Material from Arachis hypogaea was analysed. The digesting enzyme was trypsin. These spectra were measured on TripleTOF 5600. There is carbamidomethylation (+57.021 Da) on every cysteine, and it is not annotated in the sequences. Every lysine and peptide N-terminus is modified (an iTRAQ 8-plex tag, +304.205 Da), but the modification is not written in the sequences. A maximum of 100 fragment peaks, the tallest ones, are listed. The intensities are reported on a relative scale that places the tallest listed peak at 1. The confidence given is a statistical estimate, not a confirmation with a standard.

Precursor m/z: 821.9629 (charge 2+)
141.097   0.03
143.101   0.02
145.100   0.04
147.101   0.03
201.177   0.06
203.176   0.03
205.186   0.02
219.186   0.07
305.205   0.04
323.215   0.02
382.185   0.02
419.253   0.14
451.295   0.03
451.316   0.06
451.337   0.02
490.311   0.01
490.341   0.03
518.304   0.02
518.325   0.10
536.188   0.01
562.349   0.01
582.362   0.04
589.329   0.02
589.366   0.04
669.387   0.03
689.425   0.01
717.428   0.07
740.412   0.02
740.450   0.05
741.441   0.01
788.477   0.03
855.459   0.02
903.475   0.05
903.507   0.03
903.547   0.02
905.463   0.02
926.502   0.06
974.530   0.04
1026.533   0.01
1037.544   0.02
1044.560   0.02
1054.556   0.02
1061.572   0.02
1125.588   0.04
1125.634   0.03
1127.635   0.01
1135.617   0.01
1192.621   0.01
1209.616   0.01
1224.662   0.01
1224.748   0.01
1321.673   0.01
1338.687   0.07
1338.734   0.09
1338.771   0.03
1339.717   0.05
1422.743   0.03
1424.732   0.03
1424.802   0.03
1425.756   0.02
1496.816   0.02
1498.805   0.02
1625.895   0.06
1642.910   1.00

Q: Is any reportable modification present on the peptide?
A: None.

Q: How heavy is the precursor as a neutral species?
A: It comes to 1641.911 Da, via (m/z − 1.00728) × 2.

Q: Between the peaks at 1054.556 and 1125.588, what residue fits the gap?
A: Gap of 71.032 observed, consistent with residue mass 71.037 for alanine (A).

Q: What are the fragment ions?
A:
m/z 451.32: y1
m/z 582.36: y2
m/z 669.39: y3
m/z 855.46: y5
m/z 926.50: y6
m/z 1054.56: y7
m/z 1125.59: y8
m/z 1224.66: y9
m/z 419.25: b1
m/z 518.33: b2
m/z 589.37: b3
m/z 717.43: b4
m/z 903.48: b6
m/z 974.53: b7
m/z 1061.57: b8
m/z 1037.54: y7-NH3
m/z 689.43: a4
m/z 1642.91: parent

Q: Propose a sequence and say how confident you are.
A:
#1 NVAQADASMK (confidence 99%)

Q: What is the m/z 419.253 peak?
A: m/z 419.253 is assigned as b1, that is, the first residue (N), charge 1+.

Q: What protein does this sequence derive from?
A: D-3-phosphoglycerate dehydrogenase (Ahy_B04g068939, A0A444ZB77), residues 201 to 210.